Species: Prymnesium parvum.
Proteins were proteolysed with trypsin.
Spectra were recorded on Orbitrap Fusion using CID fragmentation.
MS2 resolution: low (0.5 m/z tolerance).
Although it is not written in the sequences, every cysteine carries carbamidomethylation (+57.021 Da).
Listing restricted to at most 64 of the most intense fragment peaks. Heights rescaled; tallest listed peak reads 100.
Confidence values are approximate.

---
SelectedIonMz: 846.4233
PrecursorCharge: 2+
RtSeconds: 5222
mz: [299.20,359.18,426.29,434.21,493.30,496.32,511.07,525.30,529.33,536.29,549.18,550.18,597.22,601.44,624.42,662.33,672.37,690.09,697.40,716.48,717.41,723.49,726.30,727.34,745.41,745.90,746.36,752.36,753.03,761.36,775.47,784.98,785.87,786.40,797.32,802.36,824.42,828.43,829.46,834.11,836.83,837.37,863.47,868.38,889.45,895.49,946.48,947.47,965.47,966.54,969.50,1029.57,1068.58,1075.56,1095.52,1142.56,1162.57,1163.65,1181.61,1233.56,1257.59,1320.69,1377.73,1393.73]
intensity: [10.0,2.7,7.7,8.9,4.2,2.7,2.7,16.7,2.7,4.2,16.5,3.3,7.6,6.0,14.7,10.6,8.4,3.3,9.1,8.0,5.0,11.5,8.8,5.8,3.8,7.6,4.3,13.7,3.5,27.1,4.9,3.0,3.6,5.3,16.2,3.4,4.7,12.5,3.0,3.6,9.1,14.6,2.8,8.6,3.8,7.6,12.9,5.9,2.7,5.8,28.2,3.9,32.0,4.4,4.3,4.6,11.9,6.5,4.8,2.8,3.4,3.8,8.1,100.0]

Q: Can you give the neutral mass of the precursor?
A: 1690.832 Da, which is the difference m/z − 1.00728 multiplied by 2.

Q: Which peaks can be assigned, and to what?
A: {"b3": 299.20, "y5": 597.22, "b6": 624.42, "y13(2+)": 697.40, "b7": 723.49, "y6": 726.30, "y14(2+)": 761.36, "y7": 797.32, "b8": 824.42, "parent-18(2+)": 837.37, "y8": 868.38, "b9": 895.49, "b10": 966.54, "y9": 969.50, "y10": 1068.58, "b11": 1095.52, "y11": 1181.61, "y13": 1393.73}

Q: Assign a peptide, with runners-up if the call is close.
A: AVQPDIVTAAESYEAK (confident, 99%)

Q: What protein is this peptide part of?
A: Amine oxidase (PDS, A0A2H4YKL1), residues 552 to 567 (other genes whose proteins hold it: 1).

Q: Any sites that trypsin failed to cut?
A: No site was missed.

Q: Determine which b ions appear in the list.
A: b3, b6, b7, b8, b9, b10 and b11.